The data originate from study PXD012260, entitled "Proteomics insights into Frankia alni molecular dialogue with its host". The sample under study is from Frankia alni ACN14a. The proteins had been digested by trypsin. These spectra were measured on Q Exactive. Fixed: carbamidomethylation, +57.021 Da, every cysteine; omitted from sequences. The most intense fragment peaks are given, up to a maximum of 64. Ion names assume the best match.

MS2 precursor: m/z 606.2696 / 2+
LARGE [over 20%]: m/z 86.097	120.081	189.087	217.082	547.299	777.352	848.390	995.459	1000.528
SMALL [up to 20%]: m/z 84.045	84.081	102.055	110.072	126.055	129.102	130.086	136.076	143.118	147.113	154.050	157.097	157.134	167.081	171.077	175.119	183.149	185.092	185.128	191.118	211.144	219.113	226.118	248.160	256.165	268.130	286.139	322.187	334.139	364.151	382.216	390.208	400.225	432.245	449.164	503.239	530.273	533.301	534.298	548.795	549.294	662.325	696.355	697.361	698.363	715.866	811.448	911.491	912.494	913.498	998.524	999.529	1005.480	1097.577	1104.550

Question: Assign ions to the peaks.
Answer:
175.12: y1
322.19: y2
547.30: y4
662.33: y5
777.35: y6
848.39: y7
995.46: y8
217.08: b2
364.15: b3
530.27: y4-NH3
189.09: a2
191.12: internal FA-CO
219.11: internal FA
226.12: internal PQ
334.14: internal FAD
449.16: internal FADD
84.05: immonium E-H2O
102.06: immonium E
120.08: immonium F

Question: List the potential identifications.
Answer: SEFADDPQFR, probability 99%

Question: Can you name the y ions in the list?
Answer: y1, y2, y4, y5, y6, y7 and y8.

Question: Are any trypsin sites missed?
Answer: No missed cleavages.

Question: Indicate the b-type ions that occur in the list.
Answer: b2 and b3.

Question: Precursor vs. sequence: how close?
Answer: Calc. m/z 606.2700, error -0.7 ppm.